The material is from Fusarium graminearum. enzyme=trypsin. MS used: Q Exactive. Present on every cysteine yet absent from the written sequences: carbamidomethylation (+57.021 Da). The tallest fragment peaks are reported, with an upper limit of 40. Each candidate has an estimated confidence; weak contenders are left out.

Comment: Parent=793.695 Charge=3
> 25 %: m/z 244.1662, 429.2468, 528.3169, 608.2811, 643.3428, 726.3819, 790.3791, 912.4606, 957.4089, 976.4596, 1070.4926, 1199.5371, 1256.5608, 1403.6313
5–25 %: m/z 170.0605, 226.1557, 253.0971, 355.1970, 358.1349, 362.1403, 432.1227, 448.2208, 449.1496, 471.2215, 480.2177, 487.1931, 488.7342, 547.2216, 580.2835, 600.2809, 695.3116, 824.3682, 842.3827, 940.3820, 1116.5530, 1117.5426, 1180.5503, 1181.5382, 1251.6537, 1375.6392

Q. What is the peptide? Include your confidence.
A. DNQLHSFDLEGFWM[Oxidation]DVGQPK (prob. 0.99)

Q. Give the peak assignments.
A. y_2-H2O = 226.1557; y_2 = 244.1662; y_3-NH3 = 355.1970; b_3 = 358.1349; int M[Oxidation]DV = 362.1403; y_4 = 429.2468; int WM[Oxidation]D = 449.1496; b_4 = 471.2215; y_8-NH3++ = 480.2177; int HSFD = 487.1931; y_8++ = 488.7342; y_5 = 528.3169; a_5 = 580.2835; b_5 = 608.2811; y_6 = 643.3428; b_6 = 695.3116; y_7-CH4SO = 726.3819; y_7 = 790.3791; b_7-H2O = 824.3682; b_7 = 842.3827; y_8-CH4SO = 912.4606; b_8-NH3 = 940.3820; b_8 = 957.4089; y_8 = 976.4596; b_9 = 1070.4926; y_10-CH4SO = 1116.5530; y_10 = 1180.5503; b_10 = 1199.5371; b_11 = 1256.5608; a_12 = 1375.6392; b_12 = 1403.6313

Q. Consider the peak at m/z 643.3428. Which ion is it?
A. m/z 643.3428 is identified as y_6, representing the last 6 residues (DVGQPK), charge 1+.

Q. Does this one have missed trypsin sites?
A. Count: 0.

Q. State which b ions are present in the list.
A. b3, b4, b5, b6, b7, b8, b9, b10, b11 and b12.